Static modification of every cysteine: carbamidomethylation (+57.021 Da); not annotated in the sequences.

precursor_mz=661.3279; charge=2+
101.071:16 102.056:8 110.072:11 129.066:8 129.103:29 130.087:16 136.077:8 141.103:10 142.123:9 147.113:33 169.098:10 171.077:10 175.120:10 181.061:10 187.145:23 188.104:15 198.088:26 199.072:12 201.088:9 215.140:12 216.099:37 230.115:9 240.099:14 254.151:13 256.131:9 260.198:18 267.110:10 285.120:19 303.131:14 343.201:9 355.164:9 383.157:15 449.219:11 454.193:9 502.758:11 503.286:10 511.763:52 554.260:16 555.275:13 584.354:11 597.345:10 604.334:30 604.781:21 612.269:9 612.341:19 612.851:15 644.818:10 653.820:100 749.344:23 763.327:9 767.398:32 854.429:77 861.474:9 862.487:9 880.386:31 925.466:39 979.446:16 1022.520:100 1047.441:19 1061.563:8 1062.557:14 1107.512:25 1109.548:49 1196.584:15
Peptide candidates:
- LTGAVMHYGNMK (confident)
PTMs: none
Mass error: +7.1 ppm
Intensity explained: 24%
Measured neutral mass: 1320.641 Da
Residues whose order the peaks leave open: G3-A4, H7-Y8, G9-M11
Assigned peaks: 110.072 imm(H), 129.103 y1-H2O, 130.087 y1-NH3, 136.077 imm(Y), 147.113 y1, 187.145 a2, 215.140 b2, 230.115 int TGA, 254.151 b3-H2O, 343.201 b4, 449.219 y4, 554.260 y10++, 604.781 y11++, 749.344 y6, 880.386 y7, 979.446 y8, 1107.512 y10

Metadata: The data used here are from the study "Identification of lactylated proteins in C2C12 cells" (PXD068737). The sample is from Mus musculus. Conditions of this sample: strain: C2C12; material: cells; treatment: lactate; dose: 50 mM; extract: anti-lactyl-lysine immunoprecipitation. The protease here was trypsin. Recorded with HCD fragmentation (instrument: Orbitrap Exploris 480).